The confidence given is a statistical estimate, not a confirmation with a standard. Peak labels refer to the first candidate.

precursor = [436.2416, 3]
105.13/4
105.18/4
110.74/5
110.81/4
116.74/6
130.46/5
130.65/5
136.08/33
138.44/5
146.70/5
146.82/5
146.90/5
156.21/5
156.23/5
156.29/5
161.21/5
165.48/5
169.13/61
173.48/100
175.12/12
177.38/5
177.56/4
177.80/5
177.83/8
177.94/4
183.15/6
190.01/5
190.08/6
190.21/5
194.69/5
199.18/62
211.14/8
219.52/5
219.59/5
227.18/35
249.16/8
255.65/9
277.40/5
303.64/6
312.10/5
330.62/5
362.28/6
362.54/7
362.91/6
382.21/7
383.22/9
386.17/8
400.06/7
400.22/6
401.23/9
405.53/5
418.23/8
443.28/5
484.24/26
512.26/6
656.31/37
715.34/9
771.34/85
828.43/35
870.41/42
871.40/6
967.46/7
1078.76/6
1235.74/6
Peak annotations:
m/z 175.12: y1
m/z 512.26: y4
m/z 656.31: y6
m/z 771.34: y7
m/z 386.17: y7++
m/z 870.41: y8
m/z 967.46: y9
m/z 484.24: y9++
m/z 227.18: b2
m/z 199.18: a2
Possible sequences:
* ILLPVDGSEHAR [0.99]
Mods: none
Bonds covered: 7 of 11
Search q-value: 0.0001
Protein: Universal stress protein family (DVU_0423, Q72EZ5)
Protein's organism: Nitratidesulfovibrio vulgaris
Observed mass: 1305.703 Da

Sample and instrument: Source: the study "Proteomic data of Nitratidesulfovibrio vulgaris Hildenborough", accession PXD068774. The sample was prepared from Nitratidesulfovibrio vulgaris str. Hildenborough. Recorded for this sample: strain: Hildenborough DSM 644; material: whole cell pellet; treatment: no sulfamethoxazole; dose: 0 µM; medium: hydrogen, acetate, sulfate; time: day 31, late stationary phase; extract: tryptic digest of crude extract. Proteolysis was carried out with trypsin. Instrument: Orbitrap Fusion; fragmentation: HCD.